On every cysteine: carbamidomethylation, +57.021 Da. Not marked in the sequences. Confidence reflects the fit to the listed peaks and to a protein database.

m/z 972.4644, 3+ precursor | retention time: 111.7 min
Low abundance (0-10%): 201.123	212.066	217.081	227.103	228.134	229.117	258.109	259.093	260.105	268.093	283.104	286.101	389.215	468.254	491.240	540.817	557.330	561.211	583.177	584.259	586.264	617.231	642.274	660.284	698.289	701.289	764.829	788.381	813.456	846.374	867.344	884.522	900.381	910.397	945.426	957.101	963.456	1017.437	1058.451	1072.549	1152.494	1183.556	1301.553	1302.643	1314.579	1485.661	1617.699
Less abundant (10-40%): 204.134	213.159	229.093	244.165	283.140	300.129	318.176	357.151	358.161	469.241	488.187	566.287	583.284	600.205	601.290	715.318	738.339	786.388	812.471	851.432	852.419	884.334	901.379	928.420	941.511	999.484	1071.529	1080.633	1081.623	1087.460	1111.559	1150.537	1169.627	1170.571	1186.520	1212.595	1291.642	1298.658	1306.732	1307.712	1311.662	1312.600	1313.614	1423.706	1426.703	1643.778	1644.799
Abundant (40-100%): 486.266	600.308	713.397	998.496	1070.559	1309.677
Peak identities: 204.134 is y2, 318.176 is y3, 389.215 is y4, 486.266 is y5, 600.308 is y6, 713.397 is y7, 812.471 is y8, 941.511 is y9, 1070.559 is y10, 1169.627 is y11, 1298.658 is y12, 1426.703 is y14, 260.105 is b2, 488.187 is b4, 715.318 is b6, 901.379 is b8, 1087.460 is b9, 1186.520 is b10, 1301.553 is b11, 1617.699 is b15, 469.241 is y5-NH3, 583.284 is y6-NH3, 999.484 is y19-NH3++, 584.259 is b5-NH3, 698.289 is b6-NH3, 258.109 is int(GAE), 283.140 is int(NPA), 357.151 is int(QNN), 358.161 is int(EVE)
Peptide candidates:
1. MQNNINGEWVDSTGAEVEEVINPANGK, highly likely
PTMs: none; Mass error: +10.6 ppm; Matched intensity: 41%; Cleavages seen: 19 of 26; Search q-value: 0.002; Taxon: Bacillus atrophaeus; Precursor neutral mass: 2914.371 Da

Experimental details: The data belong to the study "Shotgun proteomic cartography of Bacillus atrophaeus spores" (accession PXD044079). The sample analysed here came from Bacillus atrophaeus ATCC 9372. Sample details: strain: ATCC 9372; material: spores; extract: SDS-PAGE single band, trypsin digest. Peptides were produced with trypsin as the protease. Instrument used: Q Exactive HF.